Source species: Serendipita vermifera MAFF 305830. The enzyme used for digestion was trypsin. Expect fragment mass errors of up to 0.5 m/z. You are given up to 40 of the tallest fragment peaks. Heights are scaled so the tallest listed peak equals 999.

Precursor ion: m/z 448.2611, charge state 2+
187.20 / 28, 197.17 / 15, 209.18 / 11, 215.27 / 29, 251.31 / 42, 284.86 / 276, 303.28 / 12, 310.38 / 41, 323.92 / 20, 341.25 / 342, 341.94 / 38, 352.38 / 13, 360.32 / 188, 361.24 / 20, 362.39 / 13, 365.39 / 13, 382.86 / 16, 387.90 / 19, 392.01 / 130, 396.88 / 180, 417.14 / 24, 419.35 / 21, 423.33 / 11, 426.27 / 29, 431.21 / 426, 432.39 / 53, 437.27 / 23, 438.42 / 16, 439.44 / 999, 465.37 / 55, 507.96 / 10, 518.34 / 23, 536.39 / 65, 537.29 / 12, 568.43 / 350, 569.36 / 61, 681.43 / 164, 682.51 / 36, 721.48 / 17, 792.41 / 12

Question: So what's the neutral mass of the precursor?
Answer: Neutral mass: 894.508 Da; formula: (m/z − 1.00728) × 2.

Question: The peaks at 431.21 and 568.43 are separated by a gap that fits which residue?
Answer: Peak-to-peak difference 137.22; matches histidine (H), residue mass 137.06.

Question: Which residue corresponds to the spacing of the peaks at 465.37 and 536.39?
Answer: Gap: 71.02 | Match: alanine (A) | Residue mass: 71.04

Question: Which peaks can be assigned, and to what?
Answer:
303.28 → y(2) +QR
360.32 → y(3) +G
431.21 → y(4) +A
568.43 → y(5) +H
284.86 → y(5) 2+
681.43 → y(6) +I
341.25 → y(6) 2+
392.01 → y(7) 2+ +T
215.27 → b(2) +LT
465.37 → b(4) +IH
536.39 → b(5) +A
721.48 → b(7) +GQ
310.38 → b(3)-H2O
518.34 → b(5)-H2O
187.20 → a(2)
437.27 → a(4)
439.44 → precursor-H2O 2+
361.24 → y(3) isotope
432.39 → y(4) isotope
537.29 → b(5) isotope
569.36 → y(5) isotope
682.51 → y(6) isotope

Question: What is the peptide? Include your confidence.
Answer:
1. LTIHAGQR: 99%

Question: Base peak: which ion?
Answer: m/z 439.44 = precursor-H2O 2+; the whole peptide after loss of water.

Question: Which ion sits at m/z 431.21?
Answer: For m/z 431.21, the assignment is y(4): the last 4 residues (AGQR), charge 1+.